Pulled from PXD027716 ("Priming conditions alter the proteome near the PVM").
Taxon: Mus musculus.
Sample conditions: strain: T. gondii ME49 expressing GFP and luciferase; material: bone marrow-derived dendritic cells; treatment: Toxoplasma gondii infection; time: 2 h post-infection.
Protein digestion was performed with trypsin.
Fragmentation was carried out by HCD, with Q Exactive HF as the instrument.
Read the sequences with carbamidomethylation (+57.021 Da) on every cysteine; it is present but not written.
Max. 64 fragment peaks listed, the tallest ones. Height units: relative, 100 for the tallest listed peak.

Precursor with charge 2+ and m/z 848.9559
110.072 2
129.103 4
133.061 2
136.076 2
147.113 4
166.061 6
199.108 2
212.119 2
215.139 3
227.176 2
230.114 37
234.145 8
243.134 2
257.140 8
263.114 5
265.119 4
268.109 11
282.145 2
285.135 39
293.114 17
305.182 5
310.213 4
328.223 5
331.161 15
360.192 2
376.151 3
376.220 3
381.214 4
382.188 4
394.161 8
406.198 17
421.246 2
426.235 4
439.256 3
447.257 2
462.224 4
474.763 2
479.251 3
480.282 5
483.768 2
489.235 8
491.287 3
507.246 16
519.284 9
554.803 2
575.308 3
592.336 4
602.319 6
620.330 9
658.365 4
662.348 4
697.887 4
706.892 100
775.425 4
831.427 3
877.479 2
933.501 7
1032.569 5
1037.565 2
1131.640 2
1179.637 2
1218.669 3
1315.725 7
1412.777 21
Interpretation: FHPPSVVGTLGSAAAASK
ID confidence: confident, 99%
Other candidates: nothing close
Mods: none
Molecular formula: C76H121N21O23
Calculated mass: 1695.8944 Da
Matched intensity: 61%
Cleavages seen: 13 of 17
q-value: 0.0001
Organism: Mus musculus
Fragment ions: [(706.892, "y16(2+)"), (285.135, "b2"), (230.114, "internal SAA"), (1412.777, "y16"), (234.145, "y2"), (257.140, "a2"), (933.501, "y11"), (1315.725, "y15"), (480.282, "internal PPSVV"), (1032.569, "y12"), (305.182, "y3"), (697.887, "y16-H2O(2+)"), (382.188, "b3"), (381.214, "internal PPSV"), (662.348, "y8"), (658.365, "y15(2+)"), (775.425, "y9"), (129.103, "y1-H2O"), (147.113, "y1"), (215.139, "internal TL"), (376.220, "y4"), (1218.669, "y14"), (110.072, "imm H"), (447.257, "y5"), (1131.640, "y13"), (282.145, "internal PPS")]